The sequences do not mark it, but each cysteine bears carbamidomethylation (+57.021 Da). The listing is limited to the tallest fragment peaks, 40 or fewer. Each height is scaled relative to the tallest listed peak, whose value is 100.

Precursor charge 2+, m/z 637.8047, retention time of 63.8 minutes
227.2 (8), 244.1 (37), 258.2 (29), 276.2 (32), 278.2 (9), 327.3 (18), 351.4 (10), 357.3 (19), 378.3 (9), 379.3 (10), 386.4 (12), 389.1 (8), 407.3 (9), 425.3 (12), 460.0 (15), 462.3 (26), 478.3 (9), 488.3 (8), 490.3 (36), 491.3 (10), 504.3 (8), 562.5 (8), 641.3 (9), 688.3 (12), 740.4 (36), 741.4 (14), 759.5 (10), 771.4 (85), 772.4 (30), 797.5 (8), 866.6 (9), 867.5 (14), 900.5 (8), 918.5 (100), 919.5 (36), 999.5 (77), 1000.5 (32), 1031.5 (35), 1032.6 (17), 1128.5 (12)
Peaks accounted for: 918.5 [y8] | 771.4 [y7] | 999.5 [b9] | 244.1 [b2] | 740.4 [b6] | 919.5 [y8 13C] | 1031.5 [y9] | 1000.5 [b9 13C] | 276.2 [y2] | 772.4 [y7 13C] | 258.2 [y2-18] | 357.3 [b3] | 1032.6 [y9 13C] | 460.0 [y8^2+] | 741.4 [b6 13C] | 867.5 [b8-17] | 386.4 [y7^2+] | 1128.5 [b10] | 641.3 [b5] | 866.6 [b8-18] | 478.3 [y4] | 504.3 [b4] | 797.5 [b7] | 900.5 [y8-18] | 227.2 [b2-17]
Interpretation: DQIFHVGSDEK (0.99)
Calculated mass: 1273.5939 Da
Precursor error: +0.8 ppm
Explained intensity: 78%
Bond coverage: 8 of 10
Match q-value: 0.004
Stretches of unproven order: D1-Q2, S8-D9

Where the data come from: Experimental condition: organism: Bdellovibrio bacteriovorus; material: cells; extract: sucrose gradient top fraction (soluble cytosolic proteins); method: LTQ Orbitrap Velos, CID, 120 min stepped gradient. The peptides result from digestion with trypsin. Note that fragmentation was by CID. Fragment m/z values are accurate only to about 0.5.